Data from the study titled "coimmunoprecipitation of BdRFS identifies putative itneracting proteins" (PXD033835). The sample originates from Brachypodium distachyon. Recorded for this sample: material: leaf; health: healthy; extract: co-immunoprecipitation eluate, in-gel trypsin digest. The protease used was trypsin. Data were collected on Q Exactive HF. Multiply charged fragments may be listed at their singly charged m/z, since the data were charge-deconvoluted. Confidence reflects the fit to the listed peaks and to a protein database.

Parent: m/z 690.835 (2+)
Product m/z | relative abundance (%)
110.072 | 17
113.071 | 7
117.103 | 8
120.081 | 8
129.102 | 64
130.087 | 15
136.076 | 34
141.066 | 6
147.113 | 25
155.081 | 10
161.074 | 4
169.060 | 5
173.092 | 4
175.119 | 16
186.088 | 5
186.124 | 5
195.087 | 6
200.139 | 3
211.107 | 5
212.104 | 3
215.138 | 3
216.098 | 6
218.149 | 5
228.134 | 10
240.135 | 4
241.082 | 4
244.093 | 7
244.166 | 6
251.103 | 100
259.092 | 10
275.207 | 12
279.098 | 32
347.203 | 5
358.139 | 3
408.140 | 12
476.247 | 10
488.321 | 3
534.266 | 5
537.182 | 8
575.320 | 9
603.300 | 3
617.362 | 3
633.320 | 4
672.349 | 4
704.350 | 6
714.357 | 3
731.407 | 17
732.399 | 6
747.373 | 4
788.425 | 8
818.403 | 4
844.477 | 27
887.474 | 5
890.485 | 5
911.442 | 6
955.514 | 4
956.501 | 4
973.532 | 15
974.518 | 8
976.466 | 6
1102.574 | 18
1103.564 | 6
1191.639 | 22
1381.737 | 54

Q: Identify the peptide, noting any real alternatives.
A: DYEELNENVKK
Match confidence: high
Alternative assignments: none

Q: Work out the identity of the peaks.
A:
- a2, 251.103
- y1-H2O, 129.102
- imm Y, 136.076
- b2, 279.098
- y1, 147.113
- y9, 1102.574
- y6, 731.407
- y1-NH3, 130.087
- y8, 973.532
- y2, 275.207
- b3, 408.140
- int(EE), 259.092
- int(LN), 228.134
- b4, 537.182
- int(NE), 244.093
- int(NE-CO), 216.098
- y10++, 633.320
- int(EE-H2O), 241.082
- y8-NH3, 956.501
- y8-H2O, 955.514
- y4, 488.321
- y5, 617.362
- int(LN-CO), 200.139

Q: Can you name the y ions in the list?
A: y1, y2, y4, y5, y6, y8, y9 and y10.

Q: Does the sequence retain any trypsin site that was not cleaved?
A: Uncut after K10; total 1.

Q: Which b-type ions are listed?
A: b2, b3 and b4.